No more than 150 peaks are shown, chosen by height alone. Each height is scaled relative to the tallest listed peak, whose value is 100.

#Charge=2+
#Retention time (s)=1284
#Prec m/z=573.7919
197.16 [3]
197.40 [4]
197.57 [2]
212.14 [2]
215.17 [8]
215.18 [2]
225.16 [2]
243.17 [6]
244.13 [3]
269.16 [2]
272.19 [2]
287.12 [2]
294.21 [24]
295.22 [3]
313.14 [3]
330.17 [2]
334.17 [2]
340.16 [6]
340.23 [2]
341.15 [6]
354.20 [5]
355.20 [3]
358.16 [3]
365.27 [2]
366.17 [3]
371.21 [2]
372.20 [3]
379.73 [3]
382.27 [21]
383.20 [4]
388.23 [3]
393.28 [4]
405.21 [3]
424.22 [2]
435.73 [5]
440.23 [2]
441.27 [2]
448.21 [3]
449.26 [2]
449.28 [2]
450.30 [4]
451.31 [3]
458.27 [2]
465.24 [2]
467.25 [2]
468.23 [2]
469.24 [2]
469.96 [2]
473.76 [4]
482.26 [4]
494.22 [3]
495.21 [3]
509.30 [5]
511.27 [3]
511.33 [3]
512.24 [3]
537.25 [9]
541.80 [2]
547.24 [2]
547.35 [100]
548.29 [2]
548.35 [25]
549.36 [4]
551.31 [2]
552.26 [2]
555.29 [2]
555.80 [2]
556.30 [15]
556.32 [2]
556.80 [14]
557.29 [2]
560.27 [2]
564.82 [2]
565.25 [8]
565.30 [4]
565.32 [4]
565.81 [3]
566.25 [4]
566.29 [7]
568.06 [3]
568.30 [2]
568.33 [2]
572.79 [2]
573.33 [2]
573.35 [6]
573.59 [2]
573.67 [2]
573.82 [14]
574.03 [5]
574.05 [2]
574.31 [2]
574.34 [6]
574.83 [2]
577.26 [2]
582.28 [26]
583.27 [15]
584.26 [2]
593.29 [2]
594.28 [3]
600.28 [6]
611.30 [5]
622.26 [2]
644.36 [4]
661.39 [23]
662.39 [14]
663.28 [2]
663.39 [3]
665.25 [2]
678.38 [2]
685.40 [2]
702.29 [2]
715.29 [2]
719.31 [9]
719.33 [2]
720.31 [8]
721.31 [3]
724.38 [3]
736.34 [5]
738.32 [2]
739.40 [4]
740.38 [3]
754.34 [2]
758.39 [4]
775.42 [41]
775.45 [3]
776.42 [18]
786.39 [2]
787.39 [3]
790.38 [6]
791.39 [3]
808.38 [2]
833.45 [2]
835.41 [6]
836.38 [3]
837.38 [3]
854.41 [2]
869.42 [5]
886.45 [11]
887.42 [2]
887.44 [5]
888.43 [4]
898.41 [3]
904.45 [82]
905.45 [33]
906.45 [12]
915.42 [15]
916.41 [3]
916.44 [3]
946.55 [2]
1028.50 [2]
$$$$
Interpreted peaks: 294.21 y2, 393.28 y3, 450.30 y4, 547.35 y5, 661.39 y6, 775.42 y7, 904.45 y8, 243.17 b2, 372.20 b3, 600.28 b5, 644.36 y6-NH3, 758.39 y7-NH3, 886.45 y8-H2O, 225.16 b2-H2O, 354.20 b3-H2O, 468.23 b4-H2O, 469.24 b4-NH3, 582.28 b5-H2O, 736.34 b7-H2O, 835.41 b8-H2O, 215.17 a2, 548.29 y5 isotope, 905.45 y8 isotope
Sequences that fit:
1. EIENNPGVKF [almost certain]
Theoretical neutral mass: 1145.5717 Da
Precursor mass error: -2.1 ppm
Share of listed intensity explained: 44%
Cleavages seen: 7 of 9
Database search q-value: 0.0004
Taxon: Homo sapiens
Measured neutral mass: 1145.569 Da
Order not fixed by the main ion series: E1-I2, K9-F10

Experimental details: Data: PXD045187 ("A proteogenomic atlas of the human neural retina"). Origin (species): Homo sapiens. Conditions of this sample: material: neural retina; clinical group: healthy (no visual impairment). The protein sample was treated with chymotrypsin for digestion. Which instrument? timsTOF Pro 2. Fragment m/z values are accurate only to about 0.5.